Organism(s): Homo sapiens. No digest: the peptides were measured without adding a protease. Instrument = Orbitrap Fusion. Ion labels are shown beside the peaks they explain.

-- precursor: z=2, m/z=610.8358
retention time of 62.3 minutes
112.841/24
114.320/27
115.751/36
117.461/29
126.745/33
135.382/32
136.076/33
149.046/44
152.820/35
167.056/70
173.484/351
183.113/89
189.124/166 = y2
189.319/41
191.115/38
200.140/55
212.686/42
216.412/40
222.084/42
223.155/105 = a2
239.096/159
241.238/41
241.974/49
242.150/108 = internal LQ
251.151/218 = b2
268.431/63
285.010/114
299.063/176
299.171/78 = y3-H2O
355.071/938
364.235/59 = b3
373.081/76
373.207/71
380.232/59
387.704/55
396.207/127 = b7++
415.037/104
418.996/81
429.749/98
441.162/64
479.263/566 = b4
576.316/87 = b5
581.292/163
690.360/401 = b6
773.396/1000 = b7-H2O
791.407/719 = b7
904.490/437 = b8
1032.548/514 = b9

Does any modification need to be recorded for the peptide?
No, nothing to report.

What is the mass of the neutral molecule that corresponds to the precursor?
1219.657 Da, from (m/z − 1.00728) × 2.

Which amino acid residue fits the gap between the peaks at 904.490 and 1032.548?
The step is 128.058; glutamine (Q) has residue mass 128.059 and matches it.

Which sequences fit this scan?
* HLIDPNTLQVA (almost certain, 99%)